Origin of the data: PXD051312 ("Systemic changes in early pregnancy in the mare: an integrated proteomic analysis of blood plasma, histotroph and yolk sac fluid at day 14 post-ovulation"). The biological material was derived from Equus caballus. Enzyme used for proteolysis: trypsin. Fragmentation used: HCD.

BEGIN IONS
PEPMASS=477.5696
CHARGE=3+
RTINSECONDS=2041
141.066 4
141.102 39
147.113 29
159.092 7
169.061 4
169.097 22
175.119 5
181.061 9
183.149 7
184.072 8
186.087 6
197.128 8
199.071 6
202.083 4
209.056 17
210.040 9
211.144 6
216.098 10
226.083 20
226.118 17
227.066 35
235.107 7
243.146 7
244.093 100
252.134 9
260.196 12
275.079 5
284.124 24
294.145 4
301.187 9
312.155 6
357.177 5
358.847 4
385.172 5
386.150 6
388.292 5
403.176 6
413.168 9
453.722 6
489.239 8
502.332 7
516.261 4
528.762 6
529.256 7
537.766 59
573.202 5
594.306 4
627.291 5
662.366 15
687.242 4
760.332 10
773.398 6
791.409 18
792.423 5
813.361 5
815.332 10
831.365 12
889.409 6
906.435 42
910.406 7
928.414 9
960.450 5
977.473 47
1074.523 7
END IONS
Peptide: DQLPADEC[Carbamidomethyl]NKLK
Assignment confidence: 0.99
Modifications: carbamidomethylation on C8 | Molecular formula: C59H99N17O22S | Monoisotopic mass: 1429.6871 Da | Share of listed intensity explained: 73% | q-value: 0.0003 | Precursor neutral mass: 1429.687 Da
Fragment annotation: 141.102 (internal PA-CO), 147.113 (y(1)), 169.097 (internal PA), 183.149 (internal LP-CO), 211.144 (internal LP), 216.098 (a(2)), 226.083 (b(2)-H2O), 227.066 (b(2)-NH3), 243.146 (internal NK), 244.093 (b(2)), 260.196 (y(2)), 275.079 (internal C[Carbamidomethyl]N), 284.124 (internal PAD), 357.177 (b(3)), 358.847 (y(9)³⁺), 388.292 (y(3)), 403.176 (internal C[Carbamidomethyl]NK), 413.168 (internal PADE), 453.722 (y(7)²⁺), 489.239 (y(8)²⁺), 502.332 (y(4)), 516.261 (internal C[Carbamidomethyl]NKL), 528.762 (y(9)-H2O²⁺), 529.256 (y(9)-NH3²⁺), 537.766 (y(9)²⁺), 594.306 (y(10)²⁺), 662.366 (y(5)), 687.242 (internal PADEC[Carbamidomethyl]N), 773.398 (y(6)-H2O), 791.409 (y(6)), 889.409 (y(7)-NH3), 906.435 (y(7)), 960.450 (y(8)-NH3), 977.473 (y(8)), 1074.523 (y(9))